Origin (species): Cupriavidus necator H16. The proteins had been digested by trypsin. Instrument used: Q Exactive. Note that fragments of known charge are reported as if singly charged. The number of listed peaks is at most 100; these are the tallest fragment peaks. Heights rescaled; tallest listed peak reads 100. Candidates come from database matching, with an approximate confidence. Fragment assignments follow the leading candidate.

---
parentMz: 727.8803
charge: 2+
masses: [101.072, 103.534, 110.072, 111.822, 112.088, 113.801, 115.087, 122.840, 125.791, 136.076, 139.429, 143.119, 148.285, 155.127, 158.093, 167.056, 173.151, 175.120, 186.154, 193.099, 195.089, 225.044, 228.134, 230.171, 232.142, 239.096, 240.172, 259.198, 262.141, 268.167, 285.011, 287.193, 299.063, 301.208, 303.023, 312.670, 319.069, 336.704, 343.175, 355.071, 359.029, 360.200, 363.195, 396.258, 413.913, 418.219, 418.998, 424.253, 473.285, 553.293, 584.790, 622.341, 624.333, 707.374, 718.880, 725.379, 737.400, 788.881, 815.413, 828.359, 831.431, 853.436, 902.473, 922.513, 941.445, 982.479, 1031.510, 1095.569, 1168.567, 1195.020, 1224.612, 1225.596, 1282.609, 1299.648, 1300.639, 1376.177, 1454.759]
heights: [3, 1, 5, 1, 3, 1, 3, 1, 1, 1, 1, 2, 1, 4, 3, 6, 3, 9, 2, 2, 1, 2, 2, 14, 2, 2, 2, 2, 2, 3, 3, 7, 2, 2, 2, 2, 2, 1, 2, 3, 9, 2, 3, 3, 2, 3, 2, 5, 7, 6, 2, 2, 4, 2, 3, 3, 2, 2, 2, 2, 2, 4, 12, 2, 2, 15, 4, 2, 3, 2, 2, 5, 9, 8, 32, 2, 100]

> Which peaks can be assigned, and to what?
1454.759,prec
982.479,b7
230.171,whole tag
902.473,y8
175.120,y1
287.193,b1
473.285,y4
553.293,b3
110.072,imm H
424.253,b2
1031.510,y9
853.436,b6
624.333,b4
718.880,prec-H2O²⁺
112.088,imm R-NH3
1168.567,y10
396.258,a2
725.379,b5
418.219,b6-H2O²⁺
158.093,y1-NH3
363.195,b5²⁺
101.072,imm Q
360.200,y3
831.431,y7
232.142,y2
584.790,y10²⁺
707.374,b5-H2O
343.175,y3-NH3
259.198,a1
1095.569,b8

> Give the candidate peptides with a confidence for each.
[+229.1629]-GHEATQEIQGR
Probability correct: 99%

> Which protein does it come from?
UDP-N-acetylmuramoyl-L-alanyl-D-glutamate--2,6-diaminopimelate ligase (murE, Q0K6L9), residues 489 to 499.

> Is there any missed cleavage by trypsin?
It has none.